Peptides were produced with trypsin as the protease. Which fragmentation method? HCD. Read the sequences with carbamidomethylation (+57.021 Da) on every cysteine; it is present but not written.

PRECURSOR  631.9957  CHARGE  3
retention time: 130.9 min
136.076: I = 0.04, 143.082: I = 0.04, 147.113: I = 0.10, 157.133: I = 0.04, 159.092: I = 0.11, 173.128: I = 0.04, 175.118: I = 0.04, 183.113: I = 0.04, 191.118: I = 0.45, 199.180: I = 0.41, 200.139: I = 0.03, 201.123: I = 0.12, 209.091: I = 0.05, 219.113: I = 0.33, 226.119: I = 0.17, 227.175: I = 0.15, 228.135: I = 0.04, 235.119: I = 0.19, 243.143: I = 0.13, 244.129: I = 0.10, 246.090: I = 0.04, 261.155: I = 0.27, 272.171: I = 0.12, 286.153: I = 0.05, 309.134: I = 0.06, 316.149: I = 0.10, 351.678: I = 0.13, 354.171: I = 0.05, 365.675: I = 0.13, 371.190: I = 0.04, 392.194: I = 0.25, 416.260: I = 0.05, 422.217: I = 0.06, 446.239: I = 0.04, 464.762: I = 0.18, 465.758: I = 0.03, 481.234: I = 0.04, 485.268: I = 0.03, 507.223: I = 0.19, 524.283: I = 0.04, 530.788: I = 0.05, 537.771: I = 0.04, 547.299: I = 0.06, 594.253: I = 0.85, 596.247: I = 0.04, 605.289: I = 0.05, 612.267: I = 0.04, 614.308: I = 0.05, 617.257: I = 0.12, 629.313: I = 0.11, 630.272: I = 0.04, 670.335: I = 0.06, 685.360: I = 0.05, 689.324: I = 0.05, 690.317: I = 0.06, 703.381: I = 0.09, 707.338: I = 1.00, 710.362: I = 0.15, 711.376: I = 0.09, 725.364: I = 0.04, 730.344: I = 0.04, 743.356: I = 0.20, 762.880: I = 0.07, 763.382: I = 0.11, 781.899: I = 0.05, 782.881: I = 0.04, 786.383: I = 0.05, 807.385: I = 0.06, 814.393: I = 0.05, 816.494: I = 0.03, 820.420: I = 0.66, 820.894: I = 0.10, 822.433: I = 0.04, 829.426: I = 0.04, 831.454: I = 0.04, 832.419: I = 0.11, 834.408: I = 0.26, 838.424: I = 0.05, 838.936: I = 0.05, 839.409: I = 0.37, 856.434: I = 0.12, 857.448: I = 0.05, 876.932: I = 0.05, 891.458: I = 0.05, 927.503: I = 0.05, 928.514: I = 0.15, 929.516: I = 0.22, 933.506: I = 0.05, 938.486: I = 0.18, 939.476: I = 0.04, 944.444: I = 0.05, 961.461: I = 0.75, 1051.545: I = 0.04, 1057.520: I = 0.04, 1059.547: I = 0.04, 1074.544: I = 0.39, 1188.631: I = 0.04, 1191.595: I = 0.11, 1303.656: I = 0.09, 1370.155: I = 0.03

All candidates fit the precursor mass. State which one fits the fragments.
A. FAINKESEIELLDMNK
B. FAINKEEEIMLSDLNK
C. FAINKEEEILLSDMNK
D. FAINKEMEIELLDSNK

C, sequence FAINKEEEILLSDMNK. b and y ions matched: 10 for A, 15 for B, 19 for C and 10 for D.

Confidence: 99%
Peak annotations: 147.11 -> y1, 173.13 -> int LS-CO, 183.11 -> int LS-H2O, 191.12 -> a2, 199.18 -> int IL-CO, 200.14 -> int IN-CO, 201.12 -> int LS, 219.11 -> b2, 227.18 -> int IL, 228.14 -> int IN, 243.14 -> y2-H2O, 244.13 -> y2-NH3, 246.09 -> int MN, 261.16 -> y2, 316.15 -> int LSD, 354.17 -> y6++, 392.19 -> y3, 446.24 -> b4, 481.23 -> b8++, 485.27 -> int INKE, 507.22 -> y4, 537.77 -> b9++, 594.25 -> y5, 685.36 -> b6-H2O, 689.32 -> y6-H2O, 690.32 -> y6-NH3, 703.38 -> b6, 707.34 -> y6, 820.42 -> y7, 829.43 -> y14-H2O++, 832.42 -> b7, 838.42 -> y14++, 933.51 -> y8, 944.44 -> b8-NH3, 961.46 -> b8, 1057.52 -> b9-NH3, 1074.54 -> b9, 1191.60 -> y10